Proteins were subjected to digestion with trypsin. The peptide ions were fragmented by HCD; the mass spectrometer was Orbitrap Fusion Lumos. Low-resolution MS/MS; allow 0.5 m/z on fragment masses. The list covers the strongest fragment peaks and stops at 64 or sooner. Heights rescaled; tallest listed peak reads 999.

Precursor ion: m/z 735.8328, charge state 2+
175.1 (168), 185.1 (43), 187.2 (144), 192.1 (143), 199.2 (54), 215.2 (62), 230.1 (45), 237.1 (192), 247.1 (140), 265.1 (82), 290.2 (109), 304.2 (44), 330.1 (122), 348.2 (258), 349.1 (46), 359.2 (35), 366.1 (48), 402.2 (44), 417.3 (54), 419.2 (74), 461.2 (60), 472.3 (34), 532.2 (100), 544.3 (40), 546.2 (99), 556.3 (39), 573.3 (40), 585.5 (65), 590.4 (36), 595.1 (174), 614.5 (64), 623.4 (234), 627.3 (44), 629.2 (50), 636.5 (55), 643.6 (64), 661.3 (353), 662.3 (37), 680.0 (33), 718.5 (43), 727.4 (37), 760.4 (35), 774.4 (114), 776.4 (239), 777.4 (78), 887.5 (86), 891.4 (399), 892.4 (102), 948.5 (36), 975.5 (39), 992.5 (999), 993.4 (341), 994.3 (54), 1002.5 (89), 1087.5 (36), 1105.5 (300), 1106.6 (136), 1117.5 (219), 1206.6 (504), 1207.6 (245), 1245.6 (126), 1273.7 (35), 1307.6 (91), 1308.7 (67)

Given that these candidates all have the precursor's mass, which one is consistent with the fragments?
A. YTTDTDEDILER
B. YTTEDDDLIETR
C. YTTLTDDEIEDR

C, sequence YTTLTDDEIEDR.

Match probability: 0.99
Annotation: y(1) = 175.1, y(2) = 290.2, y(3) = 419.2, y(4) = 532.2, y(5) = 661.3, y(6) = 776.4, y(7) = 891.4, y(8) = 992.5, y(9) = 1105.5, y(10) = 1206.6, y(11) = 1307.6, b(2) = 265.1, b(3) = 366.1, y(3)-17 = 402.2, y(8)-17 = 975.5, y(9)-18 = 1087.5, y(9)-18^2+ = 544.3, b(2)-18 = 247.1, b(3)-18 = 348.2, b(4)-18 = 461.2, a(2) = 237.1, y(5) 13C = 662.3, y(6) 13C = 777.4, y(7) 13C = 892.4, y(8) 13C = 993.4, y(9) 13C = 1106.6, y(10) 13C = 1207.6, y(11) 13C = 1308.7